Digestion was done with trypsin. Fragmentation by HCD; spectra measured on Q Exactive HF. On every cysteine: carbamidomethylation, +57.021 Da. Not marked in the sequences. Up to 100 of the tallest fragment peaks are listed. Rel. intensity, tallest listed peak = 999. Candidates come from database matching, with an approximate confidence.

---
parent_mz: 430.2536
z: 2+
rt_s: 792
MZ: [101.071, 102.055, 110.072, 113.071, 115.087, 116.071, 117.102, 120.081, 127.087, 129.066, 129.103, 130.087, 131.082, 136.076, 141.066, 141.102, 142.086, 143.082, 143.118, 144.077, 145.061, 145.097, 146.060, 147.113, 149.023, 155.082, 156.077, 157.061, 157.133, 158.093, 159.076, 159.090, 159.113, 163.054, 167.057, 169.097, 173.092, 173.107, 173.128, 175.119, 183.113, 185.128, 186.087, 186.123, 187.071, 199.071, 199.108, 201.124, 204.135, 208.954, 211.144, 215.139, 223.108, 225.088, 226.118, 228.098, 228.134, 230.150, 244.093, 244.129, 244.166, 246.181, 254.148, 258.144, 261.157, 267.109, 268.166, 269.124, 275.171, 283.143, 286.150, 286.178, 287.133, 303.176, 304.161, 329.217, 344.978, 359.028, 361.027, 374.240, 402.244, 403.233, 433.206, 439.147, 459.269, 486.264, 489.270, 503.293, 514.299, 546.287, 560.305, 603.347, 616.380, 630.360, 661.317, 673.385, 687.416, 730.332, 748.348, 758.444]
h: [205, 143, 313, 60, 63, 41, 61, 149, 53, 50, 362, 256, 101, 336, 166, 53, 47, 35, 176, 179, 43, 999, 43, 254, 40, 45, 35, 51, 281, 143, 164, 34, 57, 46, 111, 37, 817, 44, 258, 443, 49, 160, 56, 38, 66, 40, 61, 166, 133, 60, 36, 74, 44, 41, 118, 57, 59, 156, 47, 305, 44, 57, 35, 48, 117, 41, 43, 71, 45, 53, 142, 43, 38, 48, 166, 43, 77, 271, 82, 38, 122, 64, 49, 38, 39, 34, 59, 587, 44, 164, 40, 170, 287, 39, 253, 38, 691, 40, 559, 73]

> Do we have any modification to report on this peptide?
Negative.

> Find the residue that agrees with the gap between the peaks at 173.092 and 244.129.
It works out to 71.037, which fits alanine (A) (residue mass 71.037).

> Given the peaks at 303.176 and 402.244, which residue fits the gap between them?
The two peaks differ by 99.068; this matches valine (V), residue mass 99.068.

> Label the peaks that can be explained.
y1 +R	175.12
y2 +Q	303.18
y3 +V	402.24
y4 +T	503.29
y5 +I	616.38
y6 +A	687.42
y7 +A	758.44
b2 +TA	173.09
b3 +A	244.13
y1-NH3	158.09
y2-NH3	286.15
y4-NH3	486.26
b2-H2O	155.08
b3-H2O	226.12
a2	145.10
int AIT-H2O	268.17
int AIT	286.18
immonium Q	101.07

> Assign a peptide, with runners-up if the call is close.
#1 TAAITVQR	firm

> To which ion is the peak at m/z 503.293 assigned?
The signal at m/z 503.293 corresponds to y4, namely the last 4 residues (TVQR), charge 1+.

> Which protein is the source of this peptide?
Unconventional myosin-Va (PAL_GLEAN10023462, L5K3U0), residues 803 to 810.

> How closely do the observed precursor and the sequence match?
Referenced to the computed m/z of 430.2534, the error is +0.4 ppm.

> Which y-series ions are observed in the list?
y1, y2, y3, y4, y5, y6 and y7.